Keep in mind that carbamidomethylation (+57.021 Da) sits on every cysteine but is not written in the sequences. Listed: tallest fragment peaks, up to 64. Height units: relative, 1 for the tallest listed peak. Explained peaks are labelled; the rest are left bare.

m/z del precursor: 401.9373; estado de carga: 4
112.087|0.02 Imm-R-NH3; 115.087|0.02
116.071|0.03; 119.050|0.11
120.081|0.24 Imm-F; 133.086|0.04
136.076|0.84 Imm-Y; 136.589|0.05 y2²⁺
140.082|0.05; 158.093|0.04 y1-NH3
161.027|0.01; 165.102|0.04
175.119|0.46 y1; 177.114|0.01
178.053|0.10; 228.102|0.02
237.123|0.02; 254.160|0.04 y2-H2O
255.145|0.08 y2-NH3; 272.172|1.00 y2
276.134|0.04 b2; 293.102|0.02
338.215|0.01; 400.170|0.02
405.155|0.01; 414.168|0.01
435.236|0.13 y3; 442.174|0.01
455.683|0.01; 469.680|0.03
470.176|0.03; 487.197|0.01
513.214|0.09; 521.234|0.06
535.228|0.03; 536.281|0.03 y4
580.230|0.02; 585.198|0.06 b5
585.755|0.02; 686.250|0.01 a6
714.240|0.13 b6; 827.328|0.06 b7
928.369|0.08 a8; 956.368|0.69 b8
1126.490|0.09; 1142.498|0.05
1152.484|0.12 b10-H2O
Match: FQVGDEIEITYPR + a calcium ion in place of two protons (+37.947 Da) (site open), probability 0.90
Precursor neutral mass: 1603.720 Da

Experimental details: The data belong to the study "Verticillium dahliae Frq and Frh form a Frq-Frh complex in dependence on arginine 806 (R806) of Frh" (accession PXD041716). Organism: Verticillium dahliae JR2. Recorded for this sample: strain: JR2; material: mycelium; medium: simulated xylem medium; time: 2 days; extract: GFP pull-down eluate. Digestion of the proteins employed trypsin. Acquisition instrument: Q Exactive HF. Processing: isotope clusters collapsed and converted to charge 1; other peaks left as measured.